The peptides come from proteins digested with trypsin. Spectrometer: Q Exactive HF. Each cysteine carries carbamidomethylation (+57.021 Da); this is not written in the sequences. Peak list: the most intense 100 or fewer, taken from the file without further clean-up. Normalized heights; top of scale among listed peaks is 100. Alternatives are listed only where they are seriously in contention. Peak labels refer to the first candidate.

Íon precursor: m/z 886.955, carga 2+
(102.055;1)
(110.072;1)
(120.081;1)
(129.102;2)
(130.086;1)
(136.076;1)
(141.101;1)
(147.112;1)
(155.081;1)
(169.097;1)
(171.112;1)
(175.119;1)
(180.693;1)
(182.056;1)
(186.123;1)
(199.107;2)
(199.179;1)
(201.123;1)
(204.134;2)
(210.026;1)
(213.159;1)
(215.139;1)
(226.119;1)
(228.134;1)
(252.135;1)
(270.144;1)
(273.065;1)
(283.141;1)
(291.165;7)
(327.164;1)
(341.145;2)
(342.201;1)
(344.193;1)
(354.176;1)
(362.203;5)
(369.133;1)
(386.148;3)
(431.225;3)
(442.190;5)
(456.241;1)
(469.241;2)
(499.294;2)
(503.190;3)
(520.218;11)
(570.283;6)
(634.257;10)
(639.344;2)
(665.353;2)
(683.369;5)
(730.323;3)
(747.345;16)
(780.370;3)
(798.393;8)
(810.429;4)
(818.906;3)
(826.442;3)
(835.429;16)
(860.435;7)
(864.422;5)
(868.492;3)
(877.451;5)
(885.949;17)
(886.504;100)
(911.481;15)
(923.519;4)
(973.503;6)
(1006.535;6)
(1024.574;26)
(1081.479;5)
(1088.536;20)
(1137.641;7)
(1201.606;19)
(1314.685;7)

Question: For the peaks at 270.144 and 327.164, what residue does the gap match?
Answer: That is a gap of 57.020, so it matches glycine (G) (residue mass 57.021).

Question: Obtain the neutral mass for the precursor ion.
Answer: It comes to 1771.895 Da, via (m/z − 1.00728) × 2.

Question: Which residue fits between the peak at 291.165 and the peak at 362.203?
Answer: Spacing 71.038 -> alanine (A), residue mass 71.037.

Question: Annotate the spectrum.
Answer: y1 +K = 147.112, y2 +G = 204.134, y3 +S = 291.165, y4 +A = 362.203, b2 +TP = 199.107, b3 +A = 270.144, b4 +G = 327.164, b5 +D = 442.190, b6 +K = 570.283, b7 +L = 683.369, b8 +D = 798.393, b9 +L = 911.481, b9++ = 456.241, b10 +I = 1024.574, b11 +L = 1137.641, y1-H2O = 129.102, y1-NH3 = 130.086, y2-H2O = 186.123, y4-H2O = 344.193, y12-NH3 = 1314.685, b3-H2O = 252.135, b7-H2O = 665.353, b8-H2O = 780.370, b10-H2O = 1006.535, a2 = 171.112, int(PAG) = 226.119, int(PAGD) = 341.145, int(LDL) = 342.201, int(PAGDK) = 469.241

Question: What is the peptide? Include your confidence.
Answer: TPAGDKLDLILNCASGK
Posterior probability: 0.90
Other contenders: none in contention

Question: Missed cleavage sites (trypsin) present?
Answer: 1 missed, following K6.

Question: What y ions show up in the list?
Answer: y1, y2, y3 and y4.